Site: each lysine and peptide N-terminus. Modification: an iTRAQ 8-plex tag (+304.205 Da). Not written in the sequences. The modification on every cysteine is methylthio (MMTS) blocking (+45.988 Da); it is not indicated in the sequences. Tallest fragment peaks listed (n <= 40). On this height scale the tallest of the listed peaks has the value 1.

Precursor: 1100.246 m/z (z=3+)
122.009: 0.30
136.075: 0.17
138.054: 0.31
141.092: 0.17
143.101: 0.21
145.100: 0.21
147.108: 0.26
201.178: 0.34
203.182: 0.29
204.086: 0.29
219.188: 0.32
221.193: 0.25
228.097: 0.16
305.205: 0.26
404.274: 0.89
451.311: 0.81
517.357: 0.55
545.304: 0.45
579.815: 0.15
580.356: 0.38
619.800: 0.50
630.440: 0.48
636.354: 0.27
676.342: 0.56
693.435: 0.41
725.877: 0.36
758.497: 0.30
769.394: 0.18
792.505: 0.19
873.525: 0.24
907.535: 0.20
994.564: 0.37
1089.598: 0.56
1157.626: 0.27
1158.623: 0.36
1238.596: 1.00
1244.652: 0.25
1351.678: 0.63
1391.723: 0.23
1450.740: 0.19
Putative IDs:
#1 VLLQDTDCLVSSAVLFSYSDVLEK (near certain, 99%)
Calculated monoisotopic mass: 3297.7338 Da
Explained intensity: 59%
Protein: Uncharacterized protein (T4A_4660, A0A0V1H8B2)
Neutral mass: 3297.716 Da
Assigned peaks:
- b8, 1238.596
- b1, 404.274
- y1, 451.311
- b9, 1351.678
- b7, 1089.598
- b2, 517.357
- b3, 630.440
- y3, 693.435
- y2, 580.356
- y6, 994.564
- y7 isotope, 1158.623
- b4, 758.497
- y7, 1157.626
- y8, 1244.652
- b5, 873.525
- y9, 1391.723
- y5, 907.535
- b10, 1450.740
- y4, 792.505
- Imm-Y, 136.075

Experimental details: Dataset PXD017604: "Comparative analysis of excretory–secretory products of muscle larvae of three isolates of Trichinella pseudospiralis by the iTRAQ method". The sample material stems from Trichinella pseudospiralis. Experimental condition: material: excretory-secretory products of muscle larvae; time: muscle larva stage; isolates mixed: USA, Australia, Russia (2 channels each). The digestion used trypsin. MS/MS acquired on Q Exactive.